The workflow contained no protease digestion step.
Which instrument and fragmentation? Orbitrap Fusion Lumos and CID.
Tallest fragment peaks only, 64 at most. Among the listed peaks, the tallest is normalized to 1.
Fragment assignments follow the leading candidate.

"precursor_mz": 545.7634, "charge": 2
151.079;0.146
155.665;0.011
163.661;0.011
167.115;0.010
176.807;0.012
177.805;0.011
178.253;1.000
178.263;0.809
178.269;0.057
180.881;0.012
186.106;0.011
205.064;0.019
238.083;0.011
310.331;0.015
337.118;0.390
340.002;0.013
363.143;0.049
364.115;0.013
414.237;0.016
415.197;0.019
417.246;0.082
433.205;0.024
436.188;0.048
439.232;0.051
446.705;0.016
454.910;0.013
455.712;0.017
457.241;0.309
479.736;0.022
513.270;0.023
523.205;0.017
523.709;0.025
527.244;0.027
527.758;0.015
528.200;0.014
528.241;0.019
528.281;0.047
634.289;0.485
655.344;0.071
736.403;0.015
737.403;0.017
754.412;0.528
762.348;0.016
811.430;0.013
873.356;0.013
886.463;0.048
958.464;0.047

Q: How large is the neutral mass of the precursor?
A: (m/z − 1.00728) × 2 = 1089.512 Da.

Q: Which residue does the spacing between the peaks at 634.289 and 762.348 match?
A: They sit 128.059 apart, and that matches glutamine (Q) (residue mass 128.059).

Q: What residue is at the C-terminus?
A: It is asparagine (N).

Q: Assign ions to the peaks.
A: [(205.064, "int. GM[+15.9949]"), (337.118, "y3"), (436.188, "y4"), (439.232, "b4-H2O"), (457.241, "b4"), (634.289, "y6"), (655.344, "b6"), (736.403, "b7-H2O"), (754.412, "b7"), (762.348, "y7"), (811.430, "b8"), (958.464, "b9")]

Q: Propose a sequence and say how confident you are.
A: QVTQPTVGM[+15.9949]N [confident]

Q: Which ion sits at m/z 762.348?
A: That's y7 at m/z 762.348, in other words the last 7 residues (QPTVGMN), charge 1+.

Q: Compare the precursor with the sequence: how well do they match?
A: A theoretical m/z of 545.7635 puts the error at -0.2 ppm.